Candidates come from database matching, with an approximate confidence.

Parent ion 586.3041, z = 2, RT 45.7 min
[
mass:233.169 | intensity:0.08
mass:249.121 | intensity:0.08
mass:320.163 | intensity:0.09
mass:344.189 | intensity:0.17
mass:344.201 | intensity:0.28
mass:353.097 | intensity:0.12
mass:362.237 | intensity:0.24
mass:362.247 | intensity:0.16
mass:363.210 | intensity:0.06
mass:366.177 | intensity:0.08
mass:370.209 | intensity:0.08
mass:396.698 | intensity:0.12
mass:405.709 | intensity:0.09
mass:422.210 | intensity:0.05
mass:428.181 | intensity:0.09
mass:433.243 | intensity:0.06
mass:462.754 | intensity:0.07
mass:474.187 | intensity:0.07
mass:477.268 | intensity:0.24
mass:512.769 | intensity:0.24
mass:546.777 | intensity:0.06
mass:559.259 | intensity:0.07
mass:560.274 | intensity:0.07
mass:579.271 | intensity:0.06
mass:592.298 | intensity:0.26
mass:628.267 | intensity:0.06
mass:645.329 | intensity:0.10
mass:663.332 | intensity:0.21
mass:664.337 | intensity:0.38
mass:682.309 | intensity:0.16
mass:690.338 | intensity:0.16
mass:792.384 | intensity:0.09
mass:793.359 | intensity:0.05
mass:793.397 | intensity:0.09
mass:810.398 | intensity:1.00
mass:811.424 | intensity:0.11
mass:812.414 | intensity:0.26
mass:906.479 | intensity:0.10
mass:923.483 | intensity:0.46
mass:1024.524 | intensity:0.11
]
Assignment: FTLFADDKSK (0.99)
Modified residues: none
Theoretical neutral mass: 1170.5921 Da
Mass error: +1.3 ppm
Bonds covered: 7 of 9
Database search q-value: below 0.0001
Protein: Putative auto-transporter adhesin, head GIN domain (SAMN05444388_103180, A0A1M5KRB3)
Protein positions: 161-170
Annotation:
[
mass:233.169 | intensity:0.08 | annotation:?
mass:249.121 | intensity:0.08 | annotation:b_2
mass:320.163 | intensity:0.09 | annotation:?
mass:344.189 | intensity:0.17 | annotation:?
mass:344.201 | intensity:0.28 | annotation:b_3-H2O
mass:353.097 | intensity:0.12 | annotation:?
mass:362.237 | intensity:0.24 | annotation:y_3
mass:362.247 | intensity:0.16 | annotation:?
mass:363.210 | intensity:0.06 | annotation:?
mass:366.177 | intensity:0.08 | annotation:?
mass:370.209 | intensity:0.08 | annotation:?
mass:396.698 | intensity:0.12 | annotation:y_7-H2O++
mass:405.709 | intensity:0.09 | annotation:y_7++
mass:422.210 | intensity:0.05 | annotation:?
mass:428.181 | intensity:0.09 | annotation:?
mass:433.243 | intensity:0.06 | annotation:int TLFA
mass:462.754 | intensity:0.07 | annotation:?
mass:474.187 | intensity:0.07 | annotation:?
mass:477.268 | intensity:0.24 | annotation:y_4
mass:512.769 | intensity:0.24 | annotation:y_9++
mass:546.777 | intensity:0.06 | annotation:?
mass:559.259 | intensity:0.07 | annotation:?
mass:560.274 | intensity:0.07 | annotation:?
mass:579.271 | intensity:0.06 | annotation:?
mass:592.298 | intensity:0.26 | annotation:y_5
mass:628.267 | intensity:0.06 | annotation:?
mass:645.329 | intensity:0.10 | annotation:y_6-H2O
mass:663.332 | intensity:0.21 | annotation:y_6
mass:664.337 | intensity:0.38 | annotation:?
mass:682.309 | intensity:0.16 | annotation:?
mass:690.338 | intensity:0.16 | annotation:?
mass:792.384 | intensity:0.09 | annotation:y_7-H2O
mass:793.359 | intensity:0.05 | annotation:y_7-NH3
mass:793.397 | intensity:0.09 | annotation:?
mass:810.398 | intensity:1.00 | annotation:y_7
mass:811.424 | intensity:0.11 | annotation:?
mass:812.414 | intensity:0.26 | annotation:?
mass:906.479 | intensity:0.10 | annotation:?
mass:923.483 | intensity:0.46 | annotation:y_8
mass:1024.524 | intensity:0.11 | annotation:y_9
]

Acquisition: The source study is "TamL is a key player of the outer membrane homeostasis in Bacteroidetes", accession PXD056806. The sample material stems from Flavobacterium johnsoniae. Sample conditions: medium: CYE medium. Proteins were subjected to digestion with trypsin. Tandem mass spectra were obtained on timsTOF Pro.